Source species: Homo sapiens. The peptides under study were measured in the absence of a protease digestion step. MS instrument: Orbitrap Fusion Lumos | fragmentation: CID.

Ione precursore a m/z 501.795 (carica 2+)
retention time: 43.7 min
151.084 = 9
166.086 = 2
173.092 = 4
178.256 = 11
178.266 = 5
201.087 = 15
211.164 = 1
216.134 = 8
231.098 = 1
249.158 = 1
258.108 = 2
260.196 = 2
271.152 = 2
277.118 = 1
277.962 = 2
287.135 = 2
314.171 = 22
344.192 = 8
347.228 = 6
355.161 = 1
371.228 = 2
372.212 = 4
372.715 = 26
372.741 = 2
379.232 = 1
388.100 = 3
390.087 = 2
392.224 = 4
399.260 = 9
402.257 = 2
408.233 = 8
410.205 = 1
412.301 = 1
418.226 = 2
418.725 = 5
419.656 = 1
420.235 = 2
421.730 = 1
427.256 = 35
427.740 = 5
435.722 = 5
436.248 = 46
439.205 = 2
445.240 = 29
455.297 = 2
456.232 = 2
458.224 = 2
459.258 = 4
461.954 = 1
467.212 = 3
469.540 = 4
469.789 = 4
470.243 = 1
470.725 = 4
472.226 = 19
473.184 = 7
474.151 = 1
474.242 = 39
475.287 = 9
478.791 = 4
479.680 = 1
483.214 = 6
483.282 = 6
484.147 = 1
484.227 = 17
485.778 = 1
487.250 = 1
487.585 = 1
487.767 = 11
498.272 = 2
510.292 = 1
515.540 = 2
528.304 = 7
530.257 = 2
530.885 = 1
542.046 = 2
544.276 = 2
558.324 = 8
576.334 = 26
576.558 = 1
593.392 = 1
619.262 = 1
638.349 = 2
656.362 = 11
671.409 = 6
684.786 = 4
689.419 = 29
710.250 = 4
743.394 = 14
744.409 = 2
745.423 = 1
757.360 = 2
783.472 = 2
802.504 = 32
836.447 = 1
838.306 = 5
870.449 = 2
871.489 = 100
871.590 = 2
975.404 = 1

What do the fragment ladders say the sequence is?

The precursor ion (m/z 501.795, charge 2+) has a neutral mass of 1001.575 Da.

y-ion ladder, read starting at the C-terminus, from H2O plus a proton (19.018):
y2 260.196: +241.178 = possibly K + L/I
y3 347.228: +87.032 = S
y4 475.287: +128.059 = Q
y5 576.334: +101.047 = T
y6 689.419: +113.085 = L/I
y7 802.504: +113.085 = L/I
Delta mass, final y ion to intact peptide (MH+): 200.08 = possibly A + E, or C + P

b ladder (N-terminus first), start = proton (1.007):
b2 201.087: +200.080 = possibly A + E, or C + P
b3 314.171: +113.084 = L/I
b4 427.256: +113.085 = L/I
b5 528.304: +101.048 = T
b6 656.362: +128.058 = Q
b7 743.394: +87.032 = S
b8 871.489: +128.095 = K
End of the b ladder to MH+ - H2O: 113.08 = L/I

What the steps support is <gap 200.080>LLTQSKL; they leave the rest open. Any L could be I.

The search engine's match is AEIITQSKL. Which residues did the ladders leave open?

200.080: AE, 200.080 by calculation
Total: 1001.576 Da calculated, 1001.575 Da from the precursor.

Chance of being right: 99%
Fragment ions:
260.196 → y2 +KL
347.228 → y3 +S
475.287 → y4 +Q
576.334 → y5 +T
689.419 → y6 +I
802.504 → y7 +I
201.087 → b2 +AE
314.171 → b3 +I
427.256 → b4 +I
528.304 → b5 +T
656.362 → b6 +Q
743.394 → b7 +S
871.489 → b8 +K
436.248 → b8(2+)
558.324 → y5-18
671.409 → y6-18
510.292 → b5-18
638.349 → b6-18
173.092 → a2
399.260 → a4
216.134 → int SK
344.192 → int QSK
445.240 → int TQSK